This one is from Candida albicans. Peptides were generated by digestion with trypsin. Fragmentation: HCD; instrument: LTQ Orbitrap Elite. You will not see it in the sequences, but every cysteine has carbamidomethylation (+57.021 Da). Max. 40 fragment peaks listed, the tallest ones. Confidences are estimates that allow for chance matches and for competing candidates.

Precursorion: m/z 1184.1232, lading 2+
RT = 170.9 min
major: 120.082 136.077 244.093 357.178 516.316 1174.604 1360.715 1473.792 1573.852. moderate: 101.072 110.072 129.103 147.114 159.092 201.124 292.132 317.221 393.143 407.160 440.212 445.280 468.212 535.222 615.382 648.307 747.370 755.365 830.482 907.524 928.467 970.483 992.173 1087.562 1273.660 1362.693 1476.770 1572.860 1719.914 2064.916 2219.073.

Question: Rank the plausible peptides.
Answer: YQDAGLFVISVSGEASQVAQGIK, high, 99%

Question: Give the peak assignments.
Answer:
101.072: imm Q
120.082: imm F
129.103: y1-18
136.077: imm Y
147.114: y1
201.124: int IS
244.093: int QD
292.132: b2
317.221: y3
357.178: int DAGL
407.160: b3
445.280: y4
516.316: y5
535.222: b5
615.382: y6
648.307: b6
830.482: y8
1087.562: y11
1174.604: y12
1273.660: y13
1360.715: y14
1473.792: y15
1572.860: y16
1573.852: y16 iso1
1719.914: y17